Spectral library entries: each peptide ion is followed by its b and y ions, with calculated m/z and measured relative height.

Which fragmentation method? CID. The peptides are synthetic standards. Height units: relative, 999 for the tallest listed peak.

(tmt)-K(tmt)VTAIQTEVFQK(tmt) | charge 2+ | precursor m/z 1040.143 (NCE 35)
587.428, 999 b1; 1428.883, 957 b9; 1393.789, 924 y10; 651.403, 861 y3; 1492.857, 861 y11
971.665, 776 b5; 1329.814, 733 b8; 858.581, 659 b4; 750.471, 627 y4; 1108.620, 627 y7
1704.010, 542 b11; 1221.704, 500 y8; 686.497, 457 b2; 1575.951, 436 b10; 376.276, 414 y1
1099.724, 404 b6; 504.334, 361 y2; 665.411, 361 b8++; 980.561, 340 y6; 787.544, 319 b3
1292.741, 319 y9; 714.945, 276 b9++; 879.514, 266 y5; 788.479, 255 b10++; 1200.772, 244 b7
852.508, 128 b11++; 600.889, 74 b7++; 550.366, 64 b6++; 746.932, 32 y11++; 554.814, 21 y7++

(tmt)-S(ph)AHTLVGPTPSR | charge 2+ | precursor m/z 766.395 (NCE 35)
614.326, 999 y6; 918.465, 470 b6; 713.394, 330 y7; 1135.622, 320 y11; 826.478, 270 y8
927.526, 230 y9; 1064.585, 210 y10; 557.304, 150 y5; 359.204, 140 y3; 605.265, 120 b3
397.169, 110 b1; 706.312, 90 b4; 975.486, 80 b7; 679.339, 70 b11++; 819.396, 60 b5
468.206, 50 b2; 532.796, 40 y10++; 262.151, 30 y2; 536.773, 30 b8++; 635.823, 30 b10++
1173.587, 30 b9; 1357.672, 30 b11; 413.743, 20 y8++; 568.315, 20 y11++; 587.297, 20 b9++
459.736, 10 b6++; 460.251, 10 y4; 488.247, 10 b7++; 1270.639, 10 b10

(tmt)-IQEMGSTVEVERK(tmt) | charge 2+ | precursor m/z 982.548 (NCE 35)
532.377, 999 y2; 760.488, 945 y4; 600.355, 910 b3; 1233.700, 874 y9; 1364.740, 839 y10
1432.719, 767 b11; 376.276, 731 y1; 1204.608, 660 b9; 1621.842, 660 y12; 811.424, 642 y12++
889.530, 500 y5; 1588.820, 500 b12; 731.396, 446 b4; 343.254, 410 b1; 794.914, 410 b12++
1493.783, 339 y11; 788.417, 321 b5; 1075.566, 321 b8; 1303.677, 303 b10; 1176.679, 285 y8
1089.646, 268 y7; 875.449, 232 b6; 471.313, 214 b2; 988.599, 214 y6; 661.419, 196 y3
682.874, 161 y10++; 588.843, 71 y8++; 747.395, 71 y11++; 617.354, 54 y9++; 545.327, 36 y7++

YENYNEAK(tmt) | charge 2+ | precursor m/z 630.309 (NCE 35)
447.313, 999 y2; 376.276, 599 y1; 690.398, 460 y4; 576.355, 320 y3; 484.256, 240 y6++
293.113, 130 b2; 407.156, 130 b3; 570.219, 130 b4; 813.305, 130 b6; 853.462, 110 y5
967.505, 90 y6; 684.262, 70 b5; 884.342, 50 b7; 345.703, 10 y4++

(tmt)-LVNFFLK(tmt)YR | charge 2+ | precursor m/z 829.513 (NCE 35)
1315.772, 999 y8; 1216.704, 779 y7; 343.254, 529 b1; 742.458, 500 b8++; 442.323, 410 b2
808.524, 390 y4; 955.593, 370 y5; 556.366, 360 b3; 660.926, 360 b7++; 1483.908, 360 b8
703.434, 320 b4; 1102.661, 320 y6; 695.440, 230 y3; 1320.844, 200 b7; 850.502, 180 b5
658.390, 120 y8++; 963.586, 120 b6; 338.182, 80 y2; 608.856, 50 y7++; 551.834, 40 y6++
478.300, 10 y5++

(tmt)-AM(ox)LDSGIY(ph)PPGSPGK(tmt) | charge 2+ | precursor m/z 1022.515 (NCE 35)
868.509, 999 y7; 1176.521, 639 b8; 530.350, 509 y3; 676.354, 430 b4; 612.815, 410 y9++
1368.676, 380 y11; 933.491, 240 b7; 1111.539, 170 y8; 617.382, 110 y4; 376.276, 100 y1
433.297, 100 y2; 763.386, 90 b5; 771.456, 90 y6; 820.407, 80 b6; 1281.644, 80 y10
674.403, 70 y5; 1514.680, 50 b12; 561.327, 40 b3; 1224.623, 40 y9; 1427.648, 40 b11
1483.703, 40 y12; 1611.733, 40 b13; 448.243, 30 b2; 301.207, 20 b1; 434.758, 20 y7++
1273.574, 20 b9; 1370.626, 20 b10; 1596.787, 20 y13; 1668.754, 20 b14; 1743.823, 20 y14

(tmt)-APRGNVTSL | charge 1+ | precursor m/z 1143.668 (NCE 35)
843.468, 999 y8; 1012.574, 629 b8; 554.361, 450 b3; 725.426, 250 b5; 925.542, 220 b7
611.383, 130 b4; 824.494, 120 b6; 746.416, 50 y7; 398.260, 40 b2; 590.314, 30 y6

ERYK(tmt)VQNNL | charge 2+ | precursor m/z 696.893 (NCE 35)
632.372, 999 y8++; 631.346, 559 b8++; 574.325, 110 b7++; 517.303, 60 b6++; 1107.636, 40 y7
453.274, 30 b5++; 1033.599, 30 b6; 286.151, 20 b2; 905.541, 20 b5; 944.573, 20 y6
1147.642, 20 b7; 587.315, 10 y5; 806.472, 10 b4

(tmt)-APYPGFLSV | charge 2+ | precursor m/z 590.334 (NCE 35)
561.323, 999 b3; 619.345, 892 y6; 862.466, 354 b6; 975.550, 338 b7; 205.118, 123 y2
318.202, 77 y3; 715.398, 61 b5; 301.207, 31 b1; 879.461, 31 y8

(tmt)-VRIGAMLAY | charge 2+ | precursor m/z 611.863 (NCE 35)
521.326, 999 b8++; 485.807, 529 b7++; 429.265, 180 b6++; 970.607, 130 b7; 857.523, 110 b6
1041.644, 80 b8; 253.118, 50 y2; 485.340, 50 b2; 182.081, 30 y1; 363.745, 30 b5++
726.482, 30 b5; 894.487, 30 y8; 329.239, 20 b1; 497.243, 20 y4; 568.280, 20 y5
598.424, 20 b3; 655.445, 10 b4